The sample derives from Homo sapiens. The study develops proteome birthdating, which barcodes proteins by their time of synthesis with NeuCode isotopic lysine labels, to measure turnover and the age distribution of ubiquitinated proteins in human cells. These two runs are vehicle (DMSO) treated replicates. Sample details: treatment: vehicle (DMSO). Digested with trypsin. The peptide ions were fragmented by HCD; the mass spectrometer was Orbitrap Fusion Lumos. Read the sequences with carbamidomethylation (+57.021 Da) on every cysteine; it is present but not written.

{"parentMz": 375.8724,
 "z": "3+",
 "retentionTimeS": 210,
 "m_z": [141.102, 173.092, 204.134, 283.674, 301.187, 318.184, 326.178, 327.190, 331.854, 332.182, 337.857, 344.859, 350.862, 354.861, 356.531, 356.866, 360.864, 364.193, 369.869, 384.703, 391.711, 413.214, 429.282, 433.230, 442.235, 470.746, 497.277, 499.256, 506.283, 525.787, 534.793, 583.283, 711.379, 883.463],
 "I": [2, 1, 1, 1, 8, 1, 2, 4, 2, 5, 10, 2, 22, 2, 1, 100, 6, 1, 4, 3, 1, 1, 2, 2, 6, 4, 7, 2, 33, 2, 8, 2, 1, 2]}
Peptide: K[+114.0429]TESHKPGK
Estimated probability: 90%
Competing matches: n/a
Modifications: a diglycine remnant of ubiquitin on K1; Monoisotopic mass: 1124.5938 Da; Mass error: +1.4 ppm; Share of listed intensity explained: 14%; Source protein: Histone H2A type 2-B (H2AC21, Q8IUE6); Position in protein: 120-128; Order not fixed by the main ion series: G8-K9
Explained peaks:
| m/z | ion |
|---|---|
| 204.134 | y2+ |
| 301.187 | y3+ |
| 429.282 | y4+ |
| 283.674 | y5++ |
| 327.190 | y6++ |
| 391.711 | y7++ |
| 883.463 | y8+ |
| 442.235 | y8++ |
| 413.214 | b6++ |
| 318.184 | y6-H2O++ |
| 433.230 | y8-H2O++ |
| 369.869 | prec-H2O+++ |